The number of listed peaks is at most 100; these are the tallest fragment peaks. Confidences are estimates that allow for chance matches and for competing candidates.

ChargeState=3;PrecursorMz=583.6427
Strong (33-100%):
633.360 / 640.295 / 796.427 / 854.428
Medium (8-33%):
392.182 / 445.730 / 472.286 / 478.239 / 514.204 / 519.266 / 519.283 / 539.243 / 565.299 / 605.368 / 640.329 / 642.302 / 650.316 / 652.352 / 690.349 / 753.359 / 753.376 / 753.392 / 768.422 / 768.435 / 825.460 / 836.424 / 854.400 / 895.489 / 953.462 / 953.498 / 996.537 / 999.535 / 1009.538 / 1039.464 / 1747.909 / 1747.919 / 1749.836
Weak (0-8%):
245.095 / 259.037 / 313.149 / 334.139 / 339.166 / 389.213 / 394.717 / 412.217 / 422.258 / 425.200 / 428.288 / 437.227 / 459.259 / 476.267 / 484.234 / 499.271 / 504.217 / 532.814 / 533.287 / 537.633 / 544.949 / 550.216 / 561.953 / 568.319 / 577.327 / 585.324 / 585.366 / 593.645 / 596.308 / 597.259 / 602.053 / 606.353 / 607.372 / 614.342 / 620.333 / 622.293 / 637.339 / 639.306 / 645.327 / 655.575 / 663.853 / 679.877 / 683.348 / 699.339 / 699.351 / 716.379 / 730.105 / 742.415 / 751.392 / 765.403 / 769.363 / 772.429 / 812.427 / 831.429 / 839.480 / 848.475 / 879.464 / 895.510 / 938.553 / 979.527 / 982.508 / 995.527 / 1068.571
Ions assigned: y7+ at 854.428, y5+ at 640.295, b6+ at 796.427, b5+ at 633.360, y6+ at 753.376, b8+ at 996.537, b7+ at 895.489, a5+ at 605.368, y4+ at 539.243, y8+ at 953.498, y7-H2O+ at 836.424, int. DLY at 392.182, b8-NH3+ at 979.527, y3+ at 425.200, y5-H2O+ at 622.293
Sequence: KLDLYYVTLTNYDK, 99%
Theoretical neutral mass: 1747.9033 Da
Precursor error: +1.7 ppm
Bonds covered: 7 of 13
Species: Chryseobacterium nematophagum
Measured neutral mass: 1747.906 Da
Order taken from the database: K1-Y5, Y12-K14

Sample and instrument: The analysed material came from Chryseobacterium nematophagum. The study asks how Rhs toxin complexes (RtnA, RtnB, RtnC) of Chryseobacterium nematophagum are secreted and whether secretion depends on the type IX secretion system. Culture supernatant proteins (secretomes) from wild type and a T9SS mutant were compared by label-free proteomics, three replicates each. Experimental condition: material: culture supernatant (secreted proteins); time: overnight culture; extract: TCA precipitation. For digestion, trypsin was used. Data acquired on timsTOF HT.